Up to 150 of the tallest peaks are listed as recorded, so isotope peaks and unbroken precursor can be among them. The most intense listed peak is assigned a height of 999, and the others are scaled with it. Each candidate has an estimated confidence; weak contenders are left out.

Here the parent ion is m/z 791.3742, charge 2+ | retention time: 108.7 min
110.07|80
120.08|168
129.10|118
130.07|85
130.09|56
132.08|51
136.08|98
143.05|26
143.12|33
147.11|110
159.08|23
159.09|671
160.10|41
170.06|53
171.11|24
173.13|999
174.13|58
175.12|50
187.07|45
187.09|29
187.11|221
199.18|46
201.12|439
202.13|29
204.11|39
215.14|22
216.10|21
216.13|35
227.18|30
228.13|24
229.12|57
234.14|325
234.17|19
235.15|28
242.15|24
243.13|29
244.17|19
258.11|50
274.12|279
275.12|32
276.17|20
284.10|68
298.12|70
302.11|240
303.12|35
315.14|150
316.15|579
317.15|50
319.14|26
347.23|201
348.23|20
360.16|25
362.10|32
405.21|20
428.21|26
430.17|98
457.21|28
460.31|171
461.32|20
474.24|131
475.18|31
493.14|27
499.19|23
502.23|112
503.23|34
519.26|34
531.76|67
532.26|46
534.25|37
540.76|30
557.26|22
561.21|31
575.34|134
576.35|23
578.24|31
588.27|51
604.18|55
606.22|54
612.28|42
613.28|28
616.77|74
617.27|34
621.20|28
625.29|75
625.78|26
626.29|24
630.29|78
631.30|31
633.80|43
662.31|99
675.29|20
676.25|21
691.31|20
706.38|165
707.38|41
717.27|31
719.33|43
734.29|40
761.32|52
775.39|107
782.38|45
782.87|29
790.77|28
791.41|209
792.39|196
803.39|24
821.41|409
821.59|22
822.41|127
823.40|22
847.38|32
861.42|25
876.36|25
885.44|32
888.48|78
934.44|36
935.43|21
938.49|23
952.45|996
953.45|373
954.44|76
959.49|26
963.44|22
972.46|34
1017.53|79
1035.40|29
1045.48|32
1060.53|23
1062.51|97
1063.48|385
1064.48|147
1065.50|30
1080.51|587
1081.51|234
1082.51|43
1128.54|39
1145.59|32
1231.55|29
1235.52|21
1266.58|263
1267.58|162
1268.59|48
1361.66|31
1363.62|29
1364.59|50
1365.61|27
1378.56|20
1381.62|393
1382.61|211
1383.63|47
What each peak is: 147.11: y1, 234.14: y2, 347.23: y3, 460.31: y4, 575.34: y5, 706.38: y6, 821.41: y7, 952.45: y8, 1080.51: y9, 540.76: y9^2, 1266.58: y10, 633.80: y10^2, 1381.62: y11, 691.31: y11^2, 201.12: b2, 316.15: b3, 502.23: b4, 630.29: b5, 761.32: b6, 876.36: b7, 1235.52: b10, 129.10: y1-H2O, 130.09: y1-NH3, 216.13: y2-H2O, 803.39: y7-H2O, 934.44: y8-H2O, 1062.51: y9-H2O, 1063.48: y9-NH3, 531.76: y9-H2O^2, 625.29: y10-NH3^2, 1364.59: y11-NH3, 612.28: b5-H2O, 173.13: a2, 474.24: a4, 199.18: int(LL-CO), 227.18: int(LL), 229.12: int(LD), 274.12: int(DW-CO), 302.11: int(DW), 315.14: int(WQ), 360.16: int(MDL), 362.10: int(DMD), 430.17: int(DWQ), 493.14: int(MDMD), 561.21: int(DWQM), 159.09: Imm-W, 160.10: Imm-W M+1, 174.13: a2 M+1, 202.13: b2 M+1, 235.15: y2 M+1, 275.12: int(DW-CO) M+1, 303.12: int(DW) M+1, 317.15: b3 M+1, 348.23: y3 M+1, 461.32: y4 M+1, 503.23: b4 M+1, 532.26: y9-H2O^2 M+1, 576.35: y5 M+1, 631.30: b5 M+1, 707.38: y6 M+1, 822.41: y7 M+1, 953.45: y8 M+1, 1064.48: y9-NH3 M+1, 1081.51: y9 M+1, 1082.51: y9 M+2, 1267.58: y10 M+1, 1268.59: y10 M+2, 1382.61: y11 M+1, 1383.63: y11 M+2
Candidates, best first: {"SLDWQMDMDLLSK": "high"}
PTMs: none
Chemical formula: C68H108N16O23S2
Error: +7.8 ppm
Explained intensity: 74%
Backbone bonds with an ion: 11 of 12
Protein match: 26S proteasome non-ATPase regulatory subunit 6 (Psmd6, Q6PCT9)
Protein positions: 60-72
Observed mass: 1580.734 Da
Order not fixed by the main ion series: S1-L2
Another precursor seems to contribute: DAAGLESQLQDTQELLQEETR, 3+, precursor 792.06. Ions: 175.12: y1, 187.07: b2, 258.11: b3, 276.17: y2, 405.21: y3, 428.21: b5, 534.25: y4, 557.26: b6, 662.31: y5, 775.39: y6, 888.48: y7, 1361.66: y11

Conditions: Species: Rattus norvegicus. Proteolysis was carried out with trypsin. Instrument: Orbitrap Exploris 480 (fragmentation by HCD).